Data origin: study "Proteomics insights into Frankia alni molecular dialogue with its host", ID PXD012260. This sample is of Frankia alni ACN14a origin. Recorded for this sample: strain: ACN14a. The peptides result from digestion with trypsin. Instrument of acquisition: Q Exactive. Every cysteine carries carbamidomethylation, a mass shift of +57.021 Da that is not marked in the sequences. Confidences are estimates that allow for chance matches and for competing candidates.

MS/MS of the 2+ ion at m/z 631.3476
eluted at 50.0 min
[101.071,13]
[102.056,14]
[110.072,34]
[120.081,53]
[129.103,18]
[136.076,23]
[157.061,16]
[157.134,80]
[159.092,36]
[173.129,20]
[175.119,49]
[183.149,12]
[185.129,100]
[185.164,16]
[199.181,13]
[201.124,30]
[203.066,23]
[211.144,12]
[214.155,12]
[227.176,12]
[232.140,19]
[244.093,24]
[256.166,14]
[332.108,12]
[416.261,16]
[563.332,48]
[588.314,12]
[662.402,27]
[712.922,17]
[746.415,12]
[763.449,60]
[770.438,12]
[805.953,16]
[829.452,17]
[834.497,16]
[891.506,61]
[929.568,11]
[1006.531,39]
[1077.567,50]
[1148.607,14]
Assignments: 175.119 y1, 232.140 y2, 416.261 y4, 563.332 y5, 662.402 y6, 763.449 y7, 891.506 y9, 1006.531 y10, 1077.567 y11, 1148.607 y12, 185.129 b2, 256.166 b3, 746.415 y7-17, 157.134 a2, 173.129 internal TV-28, 201.124 internal TV, 244.093 internal ADG, 120.081 imm(F)
Interpretation: LAADGATVFALGR
How sure: near certain
Calculated mass: 1260.6826 Da
Precursor mass error: -1.6 ppm
Explained intensity: 66%
Bond coverage: 10 of 12
From protein: Short-chain type dehydrogenase/reductase (FRAAL6245, Q0RCF7)
Protein positions: 38-50
Residues the ladder does not order: G5-A6, A10-L11